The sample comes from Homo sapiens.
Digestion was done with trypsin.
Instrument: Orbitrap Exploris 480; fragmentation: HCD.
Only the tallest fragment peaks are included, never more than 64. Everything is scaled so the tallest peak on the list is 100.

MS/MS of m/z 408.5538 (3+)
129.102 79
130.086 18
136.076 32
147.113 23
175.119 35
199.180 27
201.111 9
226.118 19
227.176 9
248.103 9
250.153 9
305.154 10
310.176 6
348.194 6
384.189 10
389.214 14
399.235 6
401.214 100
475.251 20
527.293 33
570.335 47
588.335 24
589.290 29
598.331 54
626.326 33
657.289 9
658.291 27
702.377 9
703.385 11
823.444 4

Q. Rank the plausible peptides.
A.
  IREQAPQPER [almost certain, 99%]

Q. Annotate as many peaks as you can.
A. 175.119 is y1; 201.111 is y3^2+; 226.118 is int. PQ; 305.154 is y5-NH3^2+; 348.194 is b6^2+; 384.189 is y3-NH3; 399.235 is b3; 401.214 is y3; 527.293 is b4; 570.335 is a5; 598.331 is b5; 626.326 is y5; 823.444 is b7

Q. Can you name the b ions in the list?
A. b3, b4, b5, b6 and b7.

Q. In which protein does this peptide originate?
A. ATP-dependent DNA helicase Q5 (RECQL5, O94762), residues 678 to 687.